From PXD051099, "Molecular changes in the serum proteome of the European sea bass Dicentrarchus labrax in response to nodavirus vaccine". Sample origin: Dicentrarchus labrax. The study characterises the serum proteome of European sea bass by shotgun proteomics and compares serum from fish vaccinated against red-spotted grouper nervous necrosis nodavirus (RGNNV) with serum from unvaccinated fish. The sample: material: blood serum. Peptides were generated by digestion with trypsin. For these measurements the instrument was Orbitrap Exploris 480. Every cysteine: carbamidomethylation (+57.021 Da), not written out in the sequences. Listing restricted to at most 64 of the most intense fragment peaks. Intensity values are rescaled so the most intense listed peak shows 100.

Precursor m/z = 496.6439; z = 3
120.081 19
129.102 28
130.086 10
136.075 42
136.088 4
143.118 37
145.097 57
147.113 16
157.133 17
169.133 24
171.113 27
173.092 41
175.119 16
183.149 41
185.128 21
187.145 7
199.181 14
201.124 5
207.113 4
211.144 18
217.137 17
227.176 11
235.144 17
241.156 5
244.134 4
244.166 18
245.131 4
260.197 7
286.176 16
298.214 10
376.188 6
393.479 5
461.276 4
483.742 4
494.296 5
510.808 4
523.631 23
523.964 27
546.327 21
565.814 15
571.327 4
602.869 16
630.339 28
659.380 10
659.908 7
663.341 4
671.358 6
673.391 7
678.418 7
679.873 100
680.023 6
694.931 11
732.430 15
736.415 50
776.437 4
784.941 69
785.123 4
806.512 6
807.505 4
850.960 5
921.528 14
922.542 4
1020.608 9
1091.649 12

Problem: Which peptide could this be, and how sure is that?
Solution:
* VALLAVDKAIYALK: 0.99

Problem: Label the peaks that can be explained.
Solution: {"129.102": "y(1)-H2O", "130.086": "y(1)-NH3", "136.075": "imm. Y", "143.118": "a(2)", "147.113": "y(1)", "171.113": "b(2)", "260.197": "y(2)", "298.214": "internal ALL", "461.276": "y(8)(2+)", "494.296": "y(4)", "510.808": "y(9)(2+)", "546.327": "y(10)(2+)", "602.869": "y(11)(2+)", "678.418": "y(6)", "694.931": "y(13)(2+)", "806.512": "y(7)", "1020.608": "y(9)", "1091.649": "y(10)"}